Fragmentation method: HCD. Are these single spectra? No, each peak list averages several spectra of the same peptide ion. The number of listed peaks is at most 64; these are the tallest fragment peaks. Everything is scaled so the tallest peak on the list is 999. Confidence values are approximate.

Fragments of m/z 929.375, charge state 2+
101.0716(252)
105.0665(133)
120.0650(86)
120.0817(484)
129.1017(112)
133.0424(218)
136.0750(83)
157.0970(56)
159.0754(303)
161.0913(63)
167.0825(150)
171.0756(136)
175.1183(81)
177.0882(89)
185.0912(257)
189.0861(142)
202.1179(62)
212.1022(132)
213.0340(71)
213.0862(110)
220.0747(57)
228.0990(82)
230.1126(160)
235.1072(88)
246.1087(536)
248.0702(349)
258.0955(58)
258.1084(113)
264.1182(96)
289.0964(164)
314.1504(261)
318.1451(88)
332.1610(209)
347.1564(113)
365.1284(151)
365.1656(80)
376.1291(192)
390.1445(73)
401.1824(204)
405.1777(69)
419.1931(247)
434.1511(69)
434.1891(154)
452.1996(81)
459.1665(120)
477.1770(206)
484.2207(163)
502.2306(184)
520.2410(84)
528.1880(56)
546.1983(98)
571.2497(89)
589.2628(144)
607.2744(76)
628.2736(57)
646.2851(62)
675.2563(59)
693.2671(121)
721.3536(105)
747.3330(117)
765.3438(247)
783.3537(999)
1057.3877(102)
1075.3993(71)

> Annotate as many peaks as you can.
120.0650 y1, 177.0882 y2, 264.1182 y3, 365.1656 y4, 452.1996 y5, 783.3537 y8, 248.0702 b2, 376.1291 b3, 477.1770 b4, 1075.3993 b9, 159.0754 y2-H2O, 246.1087 y3-H2O, 347.1564 y4-H2O, 434.1891 y5-H2O, 765.3438 y8-H2O, 459.1665 b4-H2O, 546.1983 b5-H2O, 693.2671 b6-H2O, 1057.3877 b9-H2O, 220.0747 a2, 157.0970 internal PS-CO, 161.0913 internal TS-CO, 167.0825 internal PS-H2O, 171.0756 internal TS-H2O, 185.0912 internal PS, 189.0861 internal TS, 202.1179 internal QT-CO, 212.1022 internal QT-H2O, 230.1126 internal QT, 235.1072 internal SF, 289.0964 internal C(+57.02)Q, 314.1504 internal FPS-H2O, 332.1610 internal FPS, 365.1284 internal FC(+57.02)G, 390.1445 internal C(+57.02)QT, 419.1931 internal PSFS, 520.2410 internal PSFST, 607.2744 internal PSFSTS, 101.0716 immonium Q, 120.0817 immonium F, 133.0424 immonium C(cam)

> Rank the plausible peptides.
{"SC(+57.02)QTSFC(+57.02)GFPSFSTSGT": "99%"}

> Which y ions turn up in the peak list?
y1, y2, y3, y4, y5 and y8.

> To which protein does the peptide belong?
Keratin-associated protein 1-5 (KRTAP1-5, Q9BYS1), residues 39 to 55.

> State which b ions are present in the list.
b2, b3, b4 and b9.